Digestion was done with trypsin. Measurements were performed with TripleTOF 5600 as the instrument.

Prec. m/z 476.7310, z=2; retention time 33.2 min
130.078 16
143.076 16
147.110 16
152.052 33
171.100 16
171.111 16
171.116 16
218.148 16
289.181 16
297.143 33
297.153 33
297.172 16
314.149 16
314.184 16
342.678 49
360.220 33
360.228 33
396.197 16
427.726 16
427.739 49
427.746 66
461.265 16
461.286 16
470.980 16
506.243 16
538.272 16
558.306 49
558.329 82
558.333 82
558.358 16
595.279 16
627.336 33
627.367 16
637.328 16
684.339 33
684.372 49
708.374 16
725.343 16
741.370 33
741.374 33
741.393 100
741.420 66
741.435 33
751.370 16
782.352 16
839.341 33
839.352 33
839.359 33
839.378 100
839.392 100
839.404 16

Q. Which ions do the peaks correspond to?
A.
147.11: y1
218.15: y2
289.18: y3
360.23: y4
461.27: y5
558.33: y6
782.35: y8
839.36: y9
171.11: b2
627.34: y7-H3PO4
684.37: y8-H3PO4
342.68: y8-H3PO4(2+)
741.39: y9-H3PO4
297.15: b4-H3PO4
637.33: b8-H3PO4
708.37: b9-H3PO4
427.74: prec-H3PO4(2+)

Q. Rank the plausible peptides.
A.
* LGGS(+79.97)PTAAAK (firm)

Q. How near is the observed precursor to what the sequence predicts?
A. Taking 476.7286 as the calculated m/z, the error equals +5.0 ppm.

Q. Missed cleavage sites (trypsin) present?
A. Count: 0.

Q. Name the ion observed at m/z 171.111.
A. m/z: 171.111 | Ion: b2 | Description: the first 2 residues (LG), charge 1+